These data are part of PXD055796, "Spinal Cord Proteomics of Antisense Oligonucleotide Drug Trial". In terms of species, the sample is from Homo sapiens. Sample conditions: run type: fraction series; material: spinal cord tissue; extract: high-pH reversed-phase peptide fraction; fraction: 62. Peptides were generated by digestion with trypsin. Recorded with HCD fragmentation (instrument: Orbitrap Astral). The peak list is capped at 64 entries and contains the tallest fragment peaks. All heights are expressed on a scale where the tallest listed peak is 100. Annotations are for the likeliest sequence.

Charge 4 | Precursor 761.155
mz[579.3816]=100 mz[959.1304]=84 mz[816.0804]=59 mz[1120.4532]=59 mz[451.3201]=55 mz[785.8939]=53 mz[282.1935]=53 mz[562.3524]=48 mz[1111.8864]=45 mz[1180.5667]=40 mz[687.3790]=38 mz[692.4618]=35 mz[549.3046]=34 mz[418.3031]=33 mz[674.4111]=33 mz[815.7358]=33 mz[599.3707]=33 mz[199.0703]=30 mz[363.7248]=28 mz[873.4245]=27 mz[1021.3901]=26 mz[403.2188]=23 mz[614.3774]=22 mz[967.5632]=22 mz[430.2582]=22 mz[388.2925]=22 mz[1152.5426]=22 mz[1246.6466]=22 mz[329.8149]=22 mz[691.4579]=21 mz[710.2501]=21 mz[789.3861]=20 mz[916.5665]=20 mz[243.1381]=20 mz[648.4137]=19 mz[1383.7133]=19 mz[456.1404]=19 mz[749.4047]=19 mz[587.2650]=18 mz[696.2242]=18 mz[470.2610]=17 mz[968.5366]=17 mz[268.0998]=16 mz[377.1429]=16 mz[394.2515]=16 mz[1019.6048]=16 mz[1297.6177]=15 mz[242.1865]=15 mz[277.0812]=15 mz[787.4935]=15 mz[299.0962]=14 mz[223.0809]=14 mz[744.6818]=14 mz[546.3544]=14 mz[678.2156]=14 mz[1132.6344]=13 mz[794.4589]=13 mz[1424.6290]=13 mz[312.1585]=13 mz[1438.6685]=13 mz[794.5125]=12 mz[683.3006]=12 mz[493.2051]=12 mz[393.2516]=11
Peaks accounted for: 451.3201: y1 | 579.3816: y2 | 692.4618: y3 | 418.3031: b1 | 546.3544: b2 | 674.4111: b3 | 787.4935: b4 | 1132.6344: b7 | 562.3524: y2-NH3 | 470.2610: internal LQDL
Peptide call: [TMTpro]-IQQLESELQDLEM[Oxidation]ENQTLQK[TMTpro]
Assignment confidence: probable
Monoisotopic mass: 3040.5884 Da
Matched intensity: 22%
Cleavages seen: 8 of 19
Protein: Girdin (CCDC88A, Q3V6T2)
Protein's organism: Homo sapiens
Observed mass: 3040.591 Da
Stretches of unproven order: E5-E7, L8-T17